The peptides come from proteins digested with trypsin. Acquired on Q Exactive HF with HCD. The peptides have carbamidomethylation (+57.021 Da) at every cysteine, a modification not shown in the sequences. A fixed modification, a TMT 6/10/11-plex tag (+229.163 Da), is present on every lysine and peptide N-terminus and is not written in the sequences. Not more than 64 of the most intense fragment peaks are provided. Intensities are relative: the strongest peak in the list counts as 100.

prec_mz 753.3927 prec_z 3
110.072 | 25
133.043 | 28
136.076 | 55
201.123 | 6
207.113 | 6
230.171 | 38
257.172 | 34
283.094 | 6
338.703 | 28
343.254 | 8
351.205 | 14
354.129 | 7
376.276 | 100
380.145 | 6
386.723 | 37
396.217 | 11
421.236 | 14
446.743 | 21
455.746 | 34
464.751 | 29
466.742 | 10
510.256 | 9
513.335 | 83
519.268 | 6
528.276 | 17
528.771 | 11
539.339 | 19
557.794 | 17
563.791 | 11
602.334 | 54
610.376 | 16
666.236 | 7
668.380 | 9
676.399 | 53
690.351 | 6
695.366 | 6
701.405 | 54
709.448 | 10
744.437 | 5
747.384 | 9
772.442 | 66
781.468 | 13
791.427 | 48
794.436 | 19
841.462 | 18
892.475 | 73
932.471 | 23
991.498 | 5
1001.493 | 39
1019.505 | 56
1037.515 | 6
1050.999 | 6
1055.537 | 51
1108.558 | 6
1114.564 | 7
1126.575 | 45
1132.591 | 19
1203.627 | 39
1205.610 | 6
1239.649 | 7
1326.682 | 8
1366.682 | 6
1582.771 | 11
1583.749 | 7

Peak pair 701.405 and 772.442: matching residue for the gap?
The distance between the peaks is 71.037, which fits the residue mass of alanine (A), 71.037.

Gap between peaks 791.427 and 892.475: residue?
The difference is 101.048, which corresponds to threonine (T), residue mass 101.048.

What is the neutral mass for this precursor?
2257.156 Da = 3 × (m/z − 1.00728).

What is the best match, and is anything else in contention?
LGSDVACSLAYTDYHK
Match probability: 99%

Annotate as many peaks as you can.
imm(H) 110.072
imm(C(cam)) 133.043
imm(Y) 136.076
SL internal 201.123
intact tag 230.171
y2++ 257.172
y3++ 338.703
b1 343.254
y1 376.276
YTD internal 380.145
y4++ 396.217
y5++ 446.743
y2 513.335
y6-H2O++ 519.268
y6++ 528.276
y7++ 563.791
b4 602.334
y3 676.399
b5 701.405
precursor-H2O+++ 747.384
b6 772.442
y4 791.427
y5 892.475
b7 932.471
b8-H2O 1001.493
b8 1019.505
y6 1055.537
y7-H2O 1108.558
y7 1126.575
b9 1132.591
b10 1203.627
y8 1239.649
y9 1326.682
b11 1366.682
b13 1582.771
Likely co-fragmented peptide: HNDVVPTMAQGVLEYK, charge 3, m/z 753.75; its peaks: y2 539.339, y3 668.380, b4 695.366, y4 781.468, b5 794.436